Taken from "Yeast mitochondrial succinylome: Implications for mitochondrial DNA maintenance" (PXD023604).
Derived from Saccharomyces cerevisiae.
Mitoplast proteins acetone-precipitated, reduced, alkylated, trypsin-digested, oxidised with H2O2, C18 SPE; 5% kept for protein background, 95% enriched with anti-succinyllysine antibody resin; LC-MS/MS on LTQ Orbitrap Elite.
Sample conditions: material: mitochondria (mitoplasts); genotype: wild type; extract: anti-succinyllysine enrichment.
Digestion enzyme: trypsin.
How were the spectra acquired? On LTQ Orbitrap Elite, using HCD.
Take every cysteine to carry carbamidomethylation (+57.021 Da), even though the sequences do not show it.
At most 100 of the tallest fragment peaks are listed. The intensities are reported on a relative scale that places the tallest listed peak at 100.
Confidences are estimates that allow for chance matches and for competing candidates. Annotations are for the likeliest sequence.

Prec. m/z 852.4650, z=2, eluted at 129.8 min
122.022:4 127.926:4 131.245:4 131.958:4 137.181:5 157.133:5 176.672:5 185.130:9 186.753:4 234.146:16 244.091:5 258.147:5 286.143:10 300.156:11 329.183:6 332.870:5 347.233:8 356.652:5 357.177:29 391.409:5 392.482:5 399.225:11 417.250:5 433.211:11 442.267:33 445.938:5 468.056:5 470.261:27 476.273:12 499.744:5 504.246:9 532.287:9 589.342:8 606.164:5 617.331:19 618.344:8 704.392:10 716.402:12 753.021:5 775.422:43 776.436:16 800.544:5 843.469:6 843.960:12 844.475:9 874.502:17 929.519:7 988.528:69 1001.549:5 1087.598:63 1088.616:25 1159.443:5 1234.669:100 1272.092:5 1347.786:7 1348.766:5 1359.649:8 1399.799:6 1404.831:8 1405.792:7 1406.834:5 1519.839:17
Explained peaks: 1234.669 is y10 | 988.528 is y8 | 1087.598 is y9 | 775.422 is y6 | 442.267 is a5 | 357.177 is b4 | 470.261 is b5 | 617.331 is b6 | 874.502 is y7 | 234.146 is y2 | 476.273 is y4 | 843.960 is precursor-NH3²⁺ | 716.402 is b7 | 399.225 is internal VAK(+100.02) | 433.211 is internal DGLF | 300.156 is b3 | 286.143 is internal DGL | 704.392 is y5 | 185.130 is b2 | 347.233 is y3 | 929.519 is b9 | 329.183 is a4 | 843.469 is precursor-H2O²⁺ | 157.133 is a2 | 417.250 is internal GLFV
Candidates: {"LADGLFVNVAK(+100.02)ELSK": 0.99}
Modifications: succinylation on K11; Elemental formula: C77H126N18O25; Monoisotopic mass: 1702.9142 Da; Matched intensity: 68%; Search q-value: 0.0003; From protein: Isocitrate dehydrogenase [NAD] subunit 2, mitochondrial (IDH2, P28241); Location: 210-224; Measured neutral mass: 1702.915 Da